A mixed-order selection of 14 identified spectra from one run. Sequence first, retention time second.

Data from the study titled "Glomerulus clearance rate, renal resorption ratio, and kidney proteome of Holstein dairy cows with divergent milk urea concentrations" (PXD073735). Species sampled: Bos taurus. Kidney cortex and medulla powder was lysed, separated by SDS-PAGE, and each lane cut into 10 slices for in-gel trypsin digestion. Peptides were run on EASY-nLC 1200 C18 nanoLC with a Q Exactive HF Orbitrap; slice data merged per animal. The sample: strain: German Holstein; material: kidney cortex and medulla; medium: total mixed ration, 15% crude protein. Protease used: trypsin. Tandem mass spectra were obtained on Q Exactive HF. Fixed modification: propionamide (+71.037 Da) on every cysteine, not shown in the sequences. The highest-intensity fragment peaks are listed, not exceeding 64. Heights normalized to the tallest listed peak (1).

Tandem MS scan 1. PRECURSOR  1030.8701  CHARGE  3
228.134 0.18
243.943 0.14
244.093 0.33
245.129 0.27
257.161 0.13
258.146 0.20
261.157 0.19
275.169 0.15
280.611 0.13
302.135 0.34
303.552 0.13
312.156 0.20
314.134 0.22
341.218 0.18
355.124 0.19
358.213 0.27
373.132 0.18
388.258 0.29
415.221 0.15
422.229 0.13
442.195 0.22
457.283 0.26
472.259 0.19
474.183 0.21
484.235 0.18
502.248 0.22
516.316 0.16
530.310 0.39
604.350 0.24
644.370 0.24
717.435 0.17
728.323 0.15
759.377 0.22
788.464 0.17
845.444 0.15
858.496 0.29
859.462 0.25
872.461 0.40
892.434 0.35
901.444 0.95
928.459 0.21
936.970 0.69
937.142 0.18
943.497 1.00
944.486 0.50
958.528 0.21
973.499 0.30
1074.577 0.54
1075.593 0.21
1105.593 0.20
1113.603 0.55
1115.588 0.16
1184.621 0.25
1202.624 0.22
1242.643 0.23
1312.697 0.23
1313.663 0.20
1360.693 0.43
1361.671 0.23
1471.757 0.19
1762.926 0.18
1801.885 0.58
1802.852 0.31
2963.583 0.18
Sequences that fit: {"TAELSPFIVFIAPTDQGTQTDTLQQLQK": "99%"}
Peak assignments:
int DQ	244.093
int PF	245.129
y2-H2O	257.161
y2-NH3	258.146
int FI	261.157
y2	275.169
b3	302.135
int PTD	314.134
int PFI	358.213
y3	388.258
b4	415.221
int PTDQ	442.195
int PFIV	457.283
b5-H2O	484.235
b5	502.248
y4	516.316
int PFIVF	604.350
y5	644.370
int PFIVFI	717.435
y7	858.496
b8	859.462
y16-H2O²⁺	892.434
y16²⁺	901.444
y17-NH3²⁺	928.459
y17²⁺	936.970
b9	958.528
y9	1074.577
b10	1105.593
y10-H2O	1184.621
y10	1202.624
y12	1360.693
y13-NH3	1471.757
y16	1801.885
Recorded at 84.1 min

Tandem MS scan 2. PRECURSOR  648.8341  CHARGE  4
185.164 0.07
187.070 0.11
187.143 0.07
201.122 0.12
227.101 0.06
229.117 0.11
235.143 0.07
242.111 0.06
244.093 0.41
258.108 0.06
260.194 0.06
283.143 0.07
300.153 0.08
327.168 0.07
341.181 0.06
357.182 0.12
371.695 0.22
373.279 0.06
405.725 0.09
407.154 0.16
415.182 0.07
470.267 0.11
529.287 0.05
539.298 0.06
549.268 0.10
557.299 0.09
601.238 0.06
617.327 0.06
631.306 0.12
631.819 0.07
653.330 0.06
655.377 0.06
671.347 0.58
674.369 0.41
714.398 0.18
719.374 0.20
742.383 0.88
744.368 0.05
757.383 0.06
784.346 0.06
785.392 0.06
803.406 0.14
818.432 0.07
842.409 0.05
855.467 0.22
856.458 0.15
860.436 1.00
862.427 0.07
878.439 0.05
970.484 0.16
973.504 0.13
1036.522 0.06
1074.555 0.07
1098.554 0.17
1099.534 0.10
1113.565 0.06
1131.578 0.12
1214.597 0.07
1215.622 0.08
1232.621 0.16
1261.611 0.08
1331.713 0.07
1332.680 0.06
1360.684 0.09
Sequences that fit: {"RAEISNAIDQYVTGTIGEGEDLIK": "99%"}
Peak assignments:
int GE	187.070
y3²⁺	187.143
int IS	201.122
int ID	229.117
int DQ	244.093
y2	260.194
int AID	300.153
b6-H2O²⁺	327.168
b3	357.182
b7²⁺	371.695
y3	373.279
int DQY	407.154
int GEDL	415.182
b4	470.267
b5-H2O	539.298
b5	557.299
b11²⁺	631.306
b6-H2O	653.330
b6	671.347
y6	674.369
b7	742.383
y7-H2O	785.392
y7	803.406
y8-H2O	842.409
b8	855.467
y8	860.436
b9	970.484
y9	973.504
y10	1074.555
b10	1098.554
y11-H2O	1113.565
y11	1131.578
b23-H2O²⁺	1214.597
y12-NH3	1215.622
y12	1232.621
b11	1261.611
y13	1331.713
a12	1332.680
b12	1360.684
Recorded at 83.7 min

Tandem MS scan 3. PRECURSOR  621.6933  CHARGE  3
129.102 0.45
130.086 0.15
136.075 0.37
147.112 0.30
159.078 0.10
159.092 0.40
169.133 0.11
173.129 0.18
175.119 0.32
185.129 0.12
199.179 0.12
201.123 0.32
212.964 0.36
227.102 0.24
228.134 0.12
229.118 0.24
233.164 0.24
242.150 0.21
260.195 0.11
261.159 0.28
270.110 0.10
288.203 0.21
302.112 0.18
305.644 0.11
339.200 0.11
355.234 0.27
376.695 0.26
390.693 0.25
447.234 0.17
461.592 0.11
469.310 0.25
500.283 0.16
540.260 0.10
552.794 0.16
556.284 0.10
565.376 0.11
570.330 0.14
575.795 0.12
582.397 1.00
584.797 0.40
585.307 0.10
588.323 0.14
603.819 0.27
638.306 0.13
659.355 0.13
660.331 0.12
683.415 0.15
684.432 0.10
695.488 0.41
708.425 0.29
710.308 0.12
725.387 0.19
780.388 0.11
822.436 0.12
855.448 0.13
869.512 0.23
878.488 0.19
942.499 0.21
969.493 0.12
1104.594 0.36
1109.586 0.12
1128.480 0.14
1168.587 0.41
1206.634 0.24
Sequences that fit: {"KVLQIIPESM[Oxidation]FTSLLK": "99%"}
Peak assignments:
y1-H2O	129.102
y1-NH3	130.086
y1	147.112
y2	260.195
int LQI	355.234
b4	469.310
y10-CH4SO²⁺	552.794
b5-NH3	565.376
y10-H2O²⁺	575.795
b5	582.397
y10²⁺	584.797
b6	695.488
y6	708.425
y7	855.448
y8-CH4SO	878.488
y8	942.499
y10-CH4SO	1104.594
y10	1168.587
Recorded at 82.6 min

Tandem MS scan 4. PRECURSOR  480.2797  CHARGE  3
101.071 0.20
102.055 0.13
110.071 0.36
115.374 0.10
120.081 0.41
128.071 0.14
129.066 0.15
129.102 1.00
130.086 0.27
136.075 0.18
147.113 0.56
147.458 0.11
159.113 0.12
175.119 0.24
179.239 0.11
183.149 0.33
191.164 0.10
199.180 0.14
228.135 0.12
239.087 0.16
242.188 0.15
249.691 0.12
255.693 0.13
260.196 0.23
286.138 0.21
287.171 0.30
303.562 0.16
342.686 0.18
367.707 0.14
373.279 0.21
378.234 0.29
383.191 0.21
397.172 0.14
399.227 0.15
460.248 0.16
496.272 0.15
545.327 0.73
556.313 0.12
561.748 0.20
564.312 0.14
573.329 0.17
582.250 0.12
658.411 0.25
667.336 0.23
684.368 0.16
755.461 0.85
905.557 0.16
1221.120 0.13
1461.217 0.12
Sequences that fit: {"LKAENQPIGDILK": "99%"}
Peak assignments:
immonium Q	101.071
immonium E	102.055
y1-H2O	129.102
y1-NH3	130.086
y1	147.113
b2	242.188
y2	260.196
int IGD	286.138
b6²⁺	342.686
y3	373.279
y7²⁺	378.234
int PIGD	383.191
int PIGDI	496.272
y5	545.327
b5	556.313
y6	658.411
b6-NH3	667.336
b6	684.368
y7	755.461
Recorded at 50.0 min

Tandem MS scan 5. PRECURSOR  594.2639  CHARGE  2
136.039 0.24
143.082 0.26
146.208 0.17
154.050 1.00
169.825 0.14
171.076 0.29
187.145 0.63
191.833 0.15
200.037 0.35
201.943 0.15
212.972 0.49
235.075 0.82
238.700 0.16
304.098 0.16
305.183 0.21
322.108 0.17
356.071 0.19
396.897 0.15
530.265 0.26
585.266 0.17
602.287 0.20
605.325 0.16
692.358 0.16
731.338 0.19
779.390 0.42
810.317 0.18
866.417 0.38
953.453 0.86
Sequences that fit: {"SM[Oxidation]SSSSSAAASAK": "99%"}
Peak assignments:
int AA	143.082
b2-CH4SO	171.076
b2	235.075
b3-H2O	304.098
y3	305.183
b3	322.108
y7	605.325
y8	692.358
y9	779.390
y10	866.417
y11	953.453
Recorded at 8.1 min

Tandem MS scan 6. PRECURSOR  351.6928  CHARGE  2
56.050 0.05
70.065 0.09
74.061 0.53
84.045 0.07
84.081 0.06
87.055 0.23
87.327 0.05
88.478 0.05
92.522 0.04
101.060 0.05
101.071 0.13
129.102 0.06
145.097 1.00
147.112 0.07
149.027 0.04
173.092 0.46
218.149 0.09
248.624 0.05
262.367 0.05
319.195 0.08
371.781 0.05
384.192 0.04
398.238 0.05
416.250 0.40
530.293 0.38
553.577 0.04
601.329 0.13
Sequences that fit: {"TANPTAK": "99%"}
Peak assignments:
immonium P	70.065
a1	74.061
immonium K-NH3	84.081
immonium N	87.055
y1-H2O	129.102
a2	145.097
y1	147.112
b2	173.092
y2	218.149
y3	319.195
b4	384.192
y4-H2O	398.238
y4	416.250
y5	530.293
y6	601.329
Recorded at 0.0 min

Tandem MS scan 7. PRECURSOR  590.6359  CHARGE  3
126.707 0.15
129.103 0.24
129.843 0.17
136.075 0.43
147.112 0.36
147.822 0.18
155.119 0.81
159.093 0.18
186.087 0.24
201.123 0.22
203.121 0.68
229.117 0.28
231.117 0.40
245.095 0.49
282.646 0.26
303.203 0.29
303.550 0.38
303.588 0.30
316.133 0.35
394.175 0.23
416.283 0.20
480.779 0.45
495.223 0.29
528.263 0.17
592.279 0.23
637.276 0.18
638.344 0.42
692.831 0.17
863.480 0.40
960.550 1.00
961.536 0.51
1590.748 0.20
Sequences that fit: {"VMYTPM[Oxidation]APGNYLIGVK": "99%"}
Peak assignments:
y1-H2O	129.103
immonium Y	136.075
y1	147.112
a2	203.121
b2	231.117
int PM[Oxidation]	245.095
y3	303.203
int PM[Oxidation]A	316.133
b3	394.175
y4	416.283
y9²⁺	480.779
b4	495.223
b5	592.279
y12²⁺	638.344
y9	960.550
Recorded at 67.2 min

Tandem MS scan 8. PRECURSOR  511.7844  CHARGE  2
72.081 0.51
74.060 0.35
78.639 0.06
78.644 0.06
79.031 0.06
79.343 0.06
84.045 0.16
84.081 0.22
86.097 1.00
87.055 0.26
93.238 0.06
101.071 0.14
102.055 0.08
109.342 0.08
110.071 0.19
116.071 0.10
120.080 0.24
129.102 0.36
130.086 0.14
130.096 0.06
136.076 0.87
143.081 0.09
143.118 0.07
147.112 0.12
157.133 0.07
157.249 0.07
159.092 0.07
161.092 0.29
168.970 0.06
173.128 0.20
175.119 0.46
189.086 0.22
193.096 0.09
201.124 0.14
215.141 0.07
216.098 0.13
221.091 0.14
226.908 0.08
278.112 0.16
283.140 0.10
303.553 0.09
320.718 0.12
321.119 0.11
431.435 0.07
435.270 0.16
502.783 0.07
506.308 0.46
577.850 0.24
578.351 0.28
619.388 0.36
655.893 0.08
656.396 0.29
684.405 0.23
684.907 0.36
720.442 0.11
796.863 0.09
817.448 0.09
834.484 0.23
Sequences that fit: {"TSNTLAFLR": "99%"}
Peak assignments:
a1	74.060
immonium L/I	86.097
immonium N	87.055
immonium F	120.080
a2	161.092
y1	175.119
b2	189.086
y3	435.270
precursor-H2O²⁺	502.783
y4	506.308
y5	619.388
y6	720.442
y7-NH3	817.448
y7	834.484
Recorded at 53.7 min

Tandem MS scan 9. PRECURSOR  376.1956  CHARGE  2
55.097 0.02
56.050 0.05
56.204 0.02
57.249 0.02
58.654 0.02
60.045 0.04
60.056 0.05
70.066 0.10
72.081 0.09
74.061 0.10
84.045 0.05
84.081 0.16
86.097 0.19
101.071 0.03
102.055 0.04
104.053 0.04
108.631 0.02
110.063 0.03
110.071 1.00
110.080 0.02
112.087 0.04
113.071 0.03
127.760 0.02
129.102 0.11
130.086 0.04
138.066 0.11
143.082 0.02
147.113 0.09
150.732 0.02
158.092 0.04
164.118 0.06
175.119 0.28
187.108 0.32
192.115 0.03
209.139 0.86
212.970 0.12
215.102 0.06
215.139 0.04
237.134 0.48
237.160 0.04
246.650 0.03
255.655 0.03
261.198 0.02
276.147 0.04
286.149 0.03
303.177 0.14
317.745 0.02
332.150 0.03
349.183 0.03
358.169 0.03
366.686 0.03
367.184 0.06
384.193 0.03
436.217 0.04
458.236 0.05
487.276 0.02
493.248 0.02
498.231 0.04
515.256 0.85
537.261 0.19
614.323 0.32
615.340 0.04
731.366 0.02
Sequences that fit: {"HVGGPER": "95%"}
Peak assignments:
immonium P	70.066
immonium V	72.081
immonium E-H2O	84.045
immonium E	102.055
immonium H	110.071
immonium R-NH3	112.087
y1-NH3	158.092
y1	175.119
a2	209.139
b2	237.134
b3-H2O	276.147
y2-H2O	286.149
precursor-H2O²⁺	367.184
y3-NH3	384.193
y4	458.236
y5-NH3	498.231
y5	515.256
y6	614.323
Recorded at 8.0 min

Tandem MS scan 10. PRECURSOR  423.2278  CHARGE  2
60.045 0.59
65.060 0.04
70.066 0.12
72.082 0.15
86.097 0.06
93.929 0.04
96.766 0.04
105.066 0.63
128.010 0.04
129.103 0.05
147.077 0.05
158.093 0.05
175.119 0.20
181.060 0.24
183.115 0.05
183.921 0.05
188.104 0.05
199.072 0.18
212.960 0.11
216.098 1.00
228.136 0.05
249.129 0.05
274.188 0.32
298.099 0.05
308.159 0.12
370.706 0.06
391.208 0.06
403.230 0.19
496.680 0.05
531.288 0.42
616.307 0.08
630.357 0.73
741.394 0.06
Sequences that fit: {"SQVQEVR": "99%"}
Peak assignments:
a1	60.045
immonium V	72.082
y1-NH3	158.093
y1	175.119
a2	188.104
b2-NH3	199.072
b2	216.098
int QV	228.136
y2	274.188
y6-H2O²⁺	370.706
y3	403.230
y4	531.288
y5	630.357
y6-NH3	741.394
Recorded at 10.9 min

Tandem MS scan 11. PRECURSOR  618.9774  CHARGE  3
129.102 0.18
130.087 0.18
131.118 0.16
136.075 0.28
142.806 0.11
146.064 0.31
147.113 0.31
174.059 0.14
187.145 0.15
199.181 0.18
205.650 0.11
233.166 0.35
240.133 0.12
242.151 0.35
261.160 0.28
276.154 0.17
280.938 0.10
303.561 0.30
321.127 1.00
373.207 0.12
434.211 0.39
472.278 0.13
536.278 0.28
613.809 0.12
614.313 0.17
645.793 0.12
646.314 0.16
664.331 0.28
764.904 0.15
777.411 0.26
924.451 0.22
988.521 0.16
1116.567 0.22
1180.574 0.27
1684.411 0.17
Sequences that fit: {"[Acetyl]-MFLLQGAQM[Oxidation]LQM[Oxidation]LEK": "99%"}
Peak assignments:
y1-H2O	129.102
y1-NH3	130.087
a1	146.064
y1	147.113
b1	174.059
int FL-CO	233.166
int LQ	242.151
int FL	261.160
y2	276.154
b2	321.127
b3	434.211
y4-CH4SO	472.278
y4	536.278
y5-H2O	646.314
y5	664.331
y6	777.411
y7	924.451
y10-CH4SO	1116.567
y10	1180.574
Recorded at 87.1 min

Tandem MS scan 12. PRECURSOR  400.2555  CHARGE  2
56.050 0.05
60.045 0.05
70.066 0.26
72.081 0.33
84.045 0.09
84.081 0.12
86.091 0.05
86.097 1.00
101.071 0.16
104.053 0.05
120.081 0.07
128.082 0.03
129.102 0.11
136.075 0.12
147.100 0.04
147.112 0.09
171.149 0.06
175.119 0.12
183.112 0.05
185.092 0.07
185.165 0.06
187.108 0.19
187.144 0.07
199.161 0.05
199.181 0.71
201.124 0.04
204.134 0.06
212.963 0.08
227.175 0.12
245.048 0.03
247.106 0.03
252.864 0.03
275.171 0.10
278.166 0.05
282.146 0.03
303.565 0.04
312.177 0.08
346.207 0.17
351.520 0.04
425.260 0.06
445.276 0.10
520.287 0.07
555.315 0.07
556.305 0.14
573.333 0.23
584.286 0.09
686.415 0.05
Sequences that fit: {"LLQVAQK": "99%"}
Peak assignments:
immonium V	72.081
immonium Q-NH3	84.045
immonium K-NH3	84.081
immonium L/I	86.097
immonium Q	101.071
y1-H2O	129.102
y1	147.112
a2	199.181
b2	227.175
y2	275.171
y3	346.207
y4	445.276
y5-NH3	556.305
y5	573.333
y6	686.415
Recorded at 27.6 min

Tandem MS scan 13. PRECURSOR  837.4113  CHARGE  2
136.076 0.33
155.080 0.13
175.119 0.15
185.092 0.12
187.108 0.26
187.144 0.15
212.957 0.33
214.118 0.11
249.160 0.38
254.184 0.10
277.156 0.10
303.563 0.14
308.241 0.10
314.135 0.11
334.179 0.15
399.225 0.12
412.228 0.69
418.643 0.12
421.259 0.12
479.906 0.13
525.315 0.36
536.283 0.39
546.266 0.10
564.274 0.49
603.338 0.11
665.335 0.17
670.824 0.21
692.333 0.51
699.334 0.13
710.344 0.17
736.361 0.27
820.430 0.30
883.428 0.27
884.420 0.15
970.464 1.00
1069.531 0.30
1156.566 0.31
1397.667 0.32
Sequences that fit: {"LYGPSSVSFAEDFVR": "99%"}
Peak assignments:
immonium Y	136.076
int GP	155.080
y1	175.119
int PS	185.092
int SV	187.108
a2	249.160
b2	277.156
b3	334.179
y3	421.259
y4	536.283
y5	665.335
y12²⁺	670.824
y13²⁺	699.334
y6	736.361
y7	883.428
y8	970.464
y9	1069.531
y10	1156.566
y13	1397.667
Recorded at 74.4 min

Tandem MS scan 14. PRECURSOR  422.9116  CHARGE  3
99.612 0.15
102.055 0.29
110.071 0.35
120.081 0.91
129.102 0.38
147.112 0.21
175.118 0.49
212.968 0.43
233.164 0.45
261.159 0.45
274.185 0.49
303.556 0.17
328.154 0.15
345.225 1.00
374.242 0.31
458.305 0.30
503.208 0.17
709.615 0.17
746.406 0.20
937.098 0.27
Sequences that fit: {"FLLFSSNLAVR": "99%"}
Peak assignments:
immonium F	120.081
y1	175.118
a2	233.164
b2	261.159
y2	274.185
y3	345.225
b3	374.242
y4	458.305
y7	746.406
Recorded at 81.6 min